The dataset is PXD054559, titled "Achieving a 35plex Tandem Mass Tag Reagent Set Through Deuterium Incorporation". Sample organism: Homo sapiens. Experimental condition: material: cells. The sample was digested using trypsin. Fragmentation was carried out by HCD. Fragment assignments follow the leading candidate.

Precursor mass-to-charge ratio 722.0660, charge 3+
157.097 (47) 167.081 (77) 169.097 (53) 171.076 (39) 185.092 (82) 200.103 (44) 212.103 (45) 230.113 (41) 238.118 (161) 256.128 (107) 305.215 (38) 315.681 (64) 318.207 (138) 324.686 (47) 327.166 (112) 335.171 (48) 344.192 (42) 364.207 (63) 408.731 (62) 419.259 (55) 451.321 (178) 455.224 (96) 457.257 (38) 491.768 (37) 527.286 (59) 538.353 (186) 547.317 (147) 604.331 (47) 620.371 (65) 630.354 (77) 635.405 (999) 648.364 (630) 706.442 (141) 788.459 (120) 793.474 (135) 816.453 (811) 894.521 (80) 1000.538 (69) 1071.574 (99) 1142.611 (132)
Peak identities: y3 at 635.405, b5 at 816.453, b3 at 648.364, y2 at 538.353, y1 at 451.321, int APS-H2O at 238.118, b2 at 547.317, y4 at 706.442, y3++ at 318.207, y5 at 793.474, b9 at 1142.611, a5 at 788.459, int QTP at 327.166, int APS at 256.128, b8 at 1071.574, int PSAAQ at 455.224, int PS at 185.092, y6 at 894.521, b3-H2O at 630.354, int PS-H2O at 167.081, b7 at 1000.538, a3 at 620.371, b1 at 419.259, int PA at 169.097, int PS-CO at 157.097, int QT-H2O at 212.103, int AQ at 200.103, int QT at 230.113, whole tag at 305.215
Ranking: {"(tmtpro)-NQTPAPSAAQTSAPSK(tmtpro)": "99%"}
Modified residues: a TMTpro tag on the N-terminus and a TMTpro tag on K16
Molecular formula: C80[13C]14H156N22[15N]4O31
Error: -0.9 ppm
Matched intensity: 90%
Bonds covered: 13 of 15
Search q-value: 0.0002
Species: Homo sapiens
Precursor neutral mass: 2163.176 Da